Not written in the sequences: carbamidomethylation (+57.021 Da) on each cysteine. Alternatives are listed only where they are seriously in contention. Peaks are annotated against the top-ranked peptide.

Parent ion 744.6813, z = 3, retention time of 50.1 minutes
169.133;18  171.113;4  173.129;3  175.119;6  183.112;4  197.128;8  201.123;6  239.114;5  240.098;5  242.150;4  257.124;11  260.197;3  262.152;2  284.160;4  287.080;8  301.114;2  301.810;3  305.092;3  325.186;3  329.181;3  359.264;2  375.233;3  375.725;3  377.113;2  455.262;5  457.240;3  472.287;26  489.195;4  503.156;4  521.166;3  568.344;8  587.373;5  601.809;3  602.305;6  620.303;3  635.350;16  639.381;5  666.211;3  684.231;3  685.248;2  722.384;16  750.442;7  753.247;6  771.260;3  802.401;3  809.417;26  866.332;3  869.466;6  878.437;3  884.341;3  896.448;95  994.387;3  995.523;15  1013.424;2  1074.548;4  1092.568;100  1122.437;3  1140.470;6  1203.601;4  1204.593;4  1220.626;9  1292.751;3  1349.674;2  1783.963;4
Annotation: 175.119 -> y1, 262.152 -> y2, 375.233 -> y3, 472.287 -> y4, 635.350 -> y5, 722.384 -> y6, 809.417 -> y7, 896.448 -> y8, 995.523 -> y9, 1092.568 -> y10, 1220.626 -> y11, 305.092 -> b3, 521.166 -> b5, 684.231 -> b6, 771.260 -> b7, 884.341 -> b8, 1140.470 -> b10, 455.262 -> y4-17, 878.437 -> y8-18, 1074.548 -> y10-18, 1203.601 -> y11-17, 601.809 -> y11-18^2+, 602.305 -> y11-17^2+, 287.080 -> b3-18, 503.156 -> b5-18, 666.211 -> b6-18, 753.247 -> b7-18, 866.332 -> b8-18, 994.387 -> b9-18, 169.133 -> internal-PV-28, 173.129 -> internal-SI-28, 183.112 -> internal-SI-18, 197.128 -> internal-PV, 201.123 -> internal-SI, 242.150 -> internal-IQ, 257.124 -> internal-QQ, 284.160 -> internal-PVS, 325.186 -> internal-QPV, 329.181 -> internal-SIQ, 377.113 -> internal-CSE, 457.240 -> internal-SIQQ
Ranking:
1. GSCSEYSIQQPVSSSYPLSR (secure, 99%)
Mods: only the fixed ones; Bonds covered: 16 of 19; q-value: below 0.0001

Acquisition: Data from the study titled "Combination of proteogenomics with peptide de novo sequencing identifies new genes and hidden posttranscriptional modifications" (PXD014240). Sample species: Sordaria macrospora. Recorded for this sample: strain: R19027 (wild type); genotype: wild type; genome: PRJNA391581; material: mycelium; time: 7 days; medium: BMM liquid medium; method: trypsin digestion, pH 8. Digestion was done with trypsin.